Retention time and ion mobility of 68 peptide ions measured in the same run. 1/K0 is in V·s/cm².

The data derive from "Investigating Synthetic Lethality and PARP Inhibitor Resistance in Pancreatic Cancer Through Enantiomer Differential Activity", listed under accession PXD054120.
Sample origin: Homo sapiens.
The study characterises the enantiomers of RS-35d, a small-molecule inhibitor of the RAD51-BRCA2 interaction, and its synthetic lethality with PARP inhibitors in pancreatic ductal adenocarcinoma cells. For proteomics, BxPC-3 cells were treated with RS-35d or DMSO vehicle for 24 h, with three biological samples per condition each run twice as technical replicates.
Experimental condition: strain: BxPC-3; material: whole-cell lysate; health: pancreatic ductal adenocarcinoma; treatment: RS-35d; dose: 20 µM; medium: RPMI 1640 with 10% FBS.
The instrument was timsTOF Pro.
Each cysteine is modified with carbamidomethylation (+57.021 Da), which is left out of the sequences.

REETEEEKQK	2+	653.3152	7.6	0.941
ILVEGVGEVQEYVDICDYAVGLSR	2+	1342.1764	58.7	1.319
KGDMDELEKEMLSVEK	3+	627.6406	36.7	0.892
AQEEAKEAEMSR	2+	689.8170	12.2	0.974
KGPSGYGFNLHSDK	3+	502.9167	19.0	0.804
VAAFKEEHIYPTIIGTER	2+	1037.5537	32.3	1.226
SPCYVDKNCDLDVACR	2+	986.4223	24.5	1.141
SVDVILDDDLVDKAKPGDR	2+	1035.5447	34.8	1.244
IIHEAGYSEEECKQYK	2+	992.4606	16.7	1.197
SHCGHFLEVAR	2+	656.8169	16.8	0.991
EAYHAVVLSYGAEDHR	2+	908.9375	24.3	1.177
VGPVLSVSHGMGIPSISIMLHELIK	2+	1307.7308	56.6	1.394
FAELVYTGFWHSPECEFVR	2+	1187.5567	47.3	1.314
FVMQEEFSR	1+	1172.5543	30.7	1.240
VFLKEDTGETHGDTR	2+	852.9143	16.3	1.079
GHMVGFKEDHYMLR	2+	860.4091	23.2	1.138
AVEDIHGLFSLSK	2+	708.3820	37.4	1.005
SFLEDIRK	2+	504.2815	26.1	0.847
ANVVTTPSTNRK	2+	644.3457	13.1	0.949
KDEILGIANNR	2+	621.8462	23.7	0.927
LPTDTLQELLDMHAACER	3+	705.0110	47.2	0.973
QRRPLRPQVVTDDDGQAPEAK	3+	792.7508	16.9	0.942
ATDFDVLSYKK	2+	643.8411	28.8	0.947
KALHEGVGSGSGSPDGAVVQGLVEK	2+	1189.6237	26.7	1.231
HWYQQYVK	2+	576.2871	22.5	0.886
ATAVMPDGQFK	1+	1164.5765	25.5	1.222
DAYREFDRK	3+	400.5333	14.4	0.699
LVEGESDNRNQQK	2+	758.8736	7.6	1.033
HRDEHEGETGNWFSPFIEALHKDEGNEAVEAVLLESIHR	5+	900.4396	51.8	1.088
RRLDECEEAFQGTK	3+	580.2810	17.9	0.816
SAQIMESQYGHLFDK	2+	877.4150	33.4	1.142
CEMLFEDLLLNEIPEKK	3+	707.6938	52.4	0.966
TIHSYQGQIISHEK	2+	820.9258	16.8	1.109
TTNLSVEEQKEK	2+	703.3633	13.9	1.027
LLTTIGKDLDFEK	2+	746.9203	36.0	1.073
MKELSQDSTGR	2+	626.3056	12.6	0.917
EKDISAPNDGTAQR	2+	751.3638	13.7	1.004
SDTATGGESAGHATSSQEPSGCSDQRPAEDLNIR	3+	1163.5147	22.0	1.149
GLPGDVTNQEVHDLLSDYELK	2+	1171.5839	47.2	1.277
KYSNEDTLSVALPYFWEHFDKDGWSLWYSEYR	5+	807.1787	57.2	1.022
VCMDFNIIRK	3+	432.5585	32.5	0.752
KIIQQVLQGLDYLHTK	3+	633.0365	40.7	0.901
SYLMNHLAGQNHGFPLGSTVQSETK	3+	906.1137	33.6	1.008
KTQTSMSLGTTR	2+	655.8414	14.9	0.953
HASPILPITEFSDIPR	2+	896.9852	43.4	1.159
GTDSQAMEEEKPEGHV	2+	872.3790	17.8	1.092
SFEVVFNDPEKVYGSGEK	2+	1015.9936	36.7	1.203
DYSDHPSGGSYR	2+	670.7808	14.1	0.940
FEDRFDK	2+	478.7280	16.6	0.814
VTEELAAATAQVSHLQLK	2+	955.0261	37.8	1.296
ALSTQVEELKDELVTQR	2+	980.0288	39.3	1.208
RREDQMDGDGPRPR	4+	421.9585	10.8	0.762
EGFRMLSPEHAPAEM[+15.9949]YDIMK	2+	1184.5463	50.9	1.314
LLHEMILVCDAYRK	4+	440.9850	31.9	0.784
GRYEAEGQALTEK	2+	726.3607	16.9	0.999
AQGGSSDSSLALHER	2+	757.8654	16.0	1.038
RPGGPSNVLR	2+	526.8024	17.4	0.852
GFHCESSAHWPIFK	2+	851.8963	29.7	1.095
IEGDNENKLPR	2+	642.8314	15.7	0.945
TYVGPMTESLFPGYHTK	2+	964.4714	37.9	1.150
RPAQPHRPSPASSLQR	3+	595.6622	12.4	0.842
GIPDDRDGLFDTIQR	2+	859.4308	34.9	1.084
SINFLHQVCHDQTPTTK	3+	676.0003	25.2	0.898
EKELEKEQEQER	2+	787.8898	7.7	1.001
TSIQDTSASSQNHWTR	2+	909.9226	19.1	1.148
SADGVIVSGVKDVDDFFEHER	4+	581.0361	46.8	0.878
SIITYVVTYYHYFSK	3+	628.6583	53.4	0.909
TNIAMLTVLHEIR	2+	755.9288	41.9	1.087